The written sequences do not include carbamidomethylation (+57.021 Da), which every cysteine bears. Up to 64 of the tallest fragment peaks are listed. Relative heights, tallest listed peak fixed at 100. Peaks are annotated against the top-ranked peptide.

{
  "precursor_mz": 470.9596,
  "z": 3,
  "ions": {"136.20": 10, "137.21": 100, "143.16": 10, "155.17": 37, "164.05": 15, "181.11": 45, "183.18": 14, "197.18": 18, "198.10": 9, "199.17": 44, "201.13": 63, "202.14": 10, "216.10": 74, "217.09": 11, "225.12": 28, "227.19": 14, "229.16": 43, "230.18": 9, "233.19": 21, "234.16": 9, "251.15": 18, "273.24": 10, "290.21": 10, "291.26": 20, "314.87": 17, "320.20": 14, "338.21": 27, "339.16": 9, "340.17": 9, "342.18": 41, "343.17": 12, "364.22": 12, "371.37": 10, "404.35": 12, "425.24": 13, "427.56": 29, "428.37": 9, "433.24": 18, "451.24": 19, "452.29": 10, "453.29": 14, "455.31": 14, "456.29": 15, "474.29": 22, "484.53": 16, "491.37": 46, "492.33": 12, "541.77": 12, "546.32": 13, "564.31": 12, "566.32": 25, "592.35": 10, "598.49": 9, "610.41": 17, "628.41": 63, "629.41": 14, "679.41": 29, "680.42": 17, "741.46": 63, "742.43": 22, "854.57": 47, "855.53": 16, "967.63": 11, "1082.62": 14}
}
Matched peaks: 155.17 y1, 291.26 y2, 404.35 y3, 491.37 y4, 628.41 y5, 314.87 y5^2, 741.46 y6, 371.37 y6^2, 854.57 y7, 967.63 y8, 484.53 y8^2, 1082.62 y9, 541.77 y9^2, 598.49 y10^2, 216.10 b2, 137.21 y1-H2O, 273.24 y2-H2O, 474.29 y4-NH3, 610.41 y5-H2O, 492.33 y4 M+1, 629.41 y5 M+1, 742.43 y6 M+1, 855.53 y7 M+1
ID: SQLDIIIHSLK[Label:13C(6)15N(2)]K[Label:13C(6)15N(2)] [0.99]
Monoisotopic mass: 1409.8577 Da
Protein: X-ray repair cross-complementing protein 5 (XRCC5, P13010)
Protein positions: 145-156
Organism: Homo sapiens
Measured neutral mass: 1409.857 Da
Stretches of unproven order: S1-Q2

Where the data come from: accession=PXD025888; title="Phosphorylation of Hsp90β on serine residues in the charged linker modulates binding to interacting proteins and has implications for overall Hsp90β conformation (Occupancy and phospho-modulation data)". Sample: Homo sapiens. Acquired on Orbitrap Fusion. Expect fragment mass errors of up to 0.5 m/z.